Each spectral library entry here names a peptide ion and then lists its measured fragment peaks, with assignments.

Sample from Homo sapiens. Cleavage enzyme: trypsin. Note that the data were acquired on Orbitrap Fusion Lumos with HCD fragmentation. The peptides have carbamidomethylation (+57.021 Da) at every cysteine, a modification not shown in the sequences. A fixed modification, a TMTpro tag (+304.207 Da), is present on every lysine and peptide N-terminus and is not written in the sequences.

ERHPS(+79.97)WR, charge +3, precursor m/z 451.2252
110.0715/0.40(immonium H) 112.0871/0.13(immonium R-NH3) 115.0867/0.11 116.0708/0.05 157.1085/0.05(y1-H2O) 158.0926/0.15(y1-NH3) 159.0919/0.09(immonium W) 175.1191/0.51(y1)
211.0868/0.08 217.1086/0.10 230.1705/0.06 234.1352/0.05 235.1192/0.15(HP internal) 249.1461/0.06 256.1082/0.08 274.1302/0.04
281.6856/0.07 284.1033/0.11 295.6830/0.20(b2++) 305.2148/0.12(tag ion) 331.1308/0.04 332.6697/0.14(y5-H3PO4++) 341.7017/0.09 344.1719/0.06(y2-NH3)
350.2149/0.08 355.6992/0.05(b3-NH3++) 361.1985/0.20(y2) 364.2125/0.08(b3++) 388.2884/0.04 402.2071/0.07 410.7203/0.16(y6-H3PO4++) 412.8906/0.09
413.1936/0.11 418.5660/0.50(prec-H3PO4+++) 424.5696/0.17 429.2227/0.05 430.2201/0.20(y3-H3PO4) 434.2576/0.16(b1) 441.1885/0.06 447.2498/0.08(b5-H3PO4++)
458.2154/0.19 497.2624/0.07 509.2623/0.05 510.2466/0.06 526.2921/0.08 527.2731/1.00(y4-H3PO4) 538.2645/0.14 539.7695/0.08
541.2734/0.09 545.2836/0.17 545.3374/0.05 546.7775/0.26 547.2762/0.30 548.3368/0.06 548.7820/0.17 549.7858/0.22
573.3320/0.18(b2-NH3) 590.3588/0.09(b2) 634.3211/0.07 646.3214/0.07 664.3320/0.23(y5-H3PO4) 682.3425/0.06 710.3905/0.05(b3-NH3) 803.4067/0.07
Confidence: 99%